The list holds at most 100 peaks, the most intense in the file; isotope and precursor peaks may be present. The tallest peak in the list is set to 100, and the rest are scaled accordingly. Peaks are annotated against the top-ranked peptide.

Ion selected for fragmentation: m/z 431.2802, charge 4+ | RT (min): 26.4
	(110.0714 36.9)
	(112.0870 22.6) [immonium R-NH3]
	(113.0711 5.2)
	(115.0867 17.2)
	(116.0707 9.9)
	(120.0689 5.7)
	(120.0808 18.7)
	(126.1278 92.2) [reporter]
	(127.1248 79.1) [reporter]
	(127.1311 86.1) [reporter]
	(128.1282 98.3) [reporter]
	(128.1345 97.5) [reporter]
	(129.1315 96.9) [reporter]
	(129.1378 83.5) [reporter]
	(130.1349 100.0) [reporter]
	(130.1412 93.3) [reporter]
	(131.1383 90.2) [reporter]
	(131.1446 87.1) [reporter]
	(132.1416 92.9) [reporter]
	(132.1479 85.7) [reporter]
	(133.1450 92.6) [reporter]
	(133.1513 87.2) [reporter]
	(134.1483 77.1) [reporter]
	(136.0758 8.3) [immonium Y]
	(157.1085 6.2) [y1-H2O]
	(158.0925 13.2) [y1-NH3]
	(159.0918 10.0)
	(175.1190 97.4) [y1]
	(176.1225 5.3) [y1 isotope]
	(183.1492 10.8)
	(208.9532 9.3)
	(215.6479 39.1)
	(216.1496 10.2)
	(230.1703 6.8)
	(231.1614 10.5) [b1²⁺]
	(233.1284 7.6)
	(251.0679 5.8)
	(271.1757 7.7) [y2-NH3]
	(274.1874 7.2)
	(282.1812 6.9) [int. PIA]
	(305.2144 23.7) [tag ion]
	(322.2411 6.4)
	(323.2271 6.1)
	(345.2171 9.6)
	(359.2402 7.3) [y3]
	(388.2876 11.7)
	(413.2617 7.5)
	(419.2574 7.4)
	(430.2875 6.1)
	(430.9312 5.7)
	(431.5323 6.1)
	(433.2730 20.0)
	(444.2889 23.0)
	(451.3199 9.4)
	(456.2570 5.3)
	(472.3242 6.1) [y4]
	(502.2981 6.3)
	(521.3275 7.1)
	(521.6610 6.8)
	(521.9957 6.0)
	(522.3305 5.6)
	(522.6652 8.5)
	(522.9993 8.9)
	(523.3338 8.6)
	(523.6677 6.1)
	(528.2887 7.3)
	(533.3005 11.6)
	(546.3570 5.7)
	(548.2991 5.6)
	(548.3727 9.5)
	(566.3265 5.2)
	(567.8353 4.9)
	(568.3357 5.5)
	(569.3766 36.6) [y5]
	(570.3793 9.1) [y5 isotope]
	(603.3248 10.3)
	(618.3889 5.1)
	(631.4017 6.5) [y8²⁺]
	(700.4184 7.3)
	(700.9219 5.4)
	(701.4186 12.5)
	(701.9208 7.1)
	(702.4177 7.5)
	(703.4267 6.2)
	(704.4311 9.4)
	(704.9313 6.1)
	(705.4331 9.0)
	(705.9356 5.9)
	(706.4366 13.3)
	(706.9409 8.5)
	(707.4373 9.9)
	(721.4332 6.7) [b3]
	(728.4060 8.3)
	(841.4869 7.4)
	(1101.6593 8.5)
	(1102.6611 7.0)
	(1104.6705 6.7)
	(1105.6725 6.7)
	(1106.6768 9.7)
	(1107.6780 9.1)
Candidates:
- (+304.21)-RPYK(+304.21)PIALR, 99%
Formula: C68[13C]14H138N18[15N]4O17; Share of listed intensity explained: 73%; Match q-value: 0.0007; Species: Homo sapiens; Measured neutral mass: 1721.092 Da; Order taken from the database: P2-Y3, A7-L8

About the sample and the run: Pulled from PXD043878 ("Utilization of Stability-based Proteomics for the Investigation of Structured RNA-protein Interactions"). Sample species: Homo sapiens. Sample details: strain: LNCaP; material: nuclear lysate. Proteins were cut into peptides with trypsin. Run on Orbitrap Exploris 480, fragmented with HCD.